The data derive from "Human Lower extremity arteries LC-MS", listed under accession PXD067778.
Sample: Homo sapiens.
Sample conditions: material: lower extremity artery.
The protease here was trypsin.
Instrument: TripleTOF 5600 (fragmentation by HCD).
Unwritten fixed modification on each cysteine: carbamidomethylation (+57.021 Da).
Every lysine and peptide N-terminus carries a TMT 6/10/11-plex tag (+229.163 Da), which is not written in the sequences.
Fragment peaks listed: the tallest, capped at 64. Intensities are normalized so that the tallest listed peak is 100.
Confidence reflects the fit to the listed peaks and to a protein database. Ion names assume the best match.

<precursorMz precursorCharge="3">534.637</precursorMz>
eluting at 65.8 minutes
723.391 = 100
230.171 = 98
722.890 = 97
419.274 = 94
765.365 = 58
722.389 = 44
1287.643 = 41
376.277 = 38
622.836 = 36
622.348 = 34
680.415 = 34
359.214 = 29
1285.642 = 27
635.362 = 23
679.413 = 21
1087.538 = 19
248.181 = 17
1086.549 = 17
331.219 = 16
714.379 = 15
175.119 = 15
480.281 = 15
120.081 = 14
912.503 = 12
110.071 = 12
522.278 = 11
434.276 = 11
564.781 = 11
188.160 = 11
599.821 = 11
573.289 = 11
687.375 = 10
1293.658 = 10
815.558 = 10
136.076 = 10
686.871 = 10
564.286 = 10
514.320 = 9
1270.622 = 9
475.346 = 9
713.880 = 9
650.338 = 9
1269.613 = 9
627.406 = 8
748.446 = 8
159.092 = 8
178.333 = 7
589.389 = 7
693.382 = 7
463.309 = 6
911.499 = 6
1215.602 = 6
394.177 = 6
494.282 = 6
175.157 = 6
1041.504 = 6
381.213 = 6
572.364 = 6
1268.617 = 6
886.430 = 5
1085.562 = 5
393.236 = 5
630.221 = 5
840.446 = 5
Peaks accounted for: 376.277 is y1 +K, 475.346 is y2 +V, 589.389 is y3 +N, 815.558 is y5 +LL, 622.348 is y8 2+ +YQD(na), 359.214 is b1 +E, 522.278 is b2 +Y, 650.338 is b3 +Q, 572.364 is y3-NH3, 331.219 is a1, 494.282 is a2, 136.076 is Y immonium, 230.171 is whole tag
Sequences that fit:
#1 EYQDLLNVK with a sodium ion in place of a proton (+21.982 Da); the site is not settled (tentative, 40%)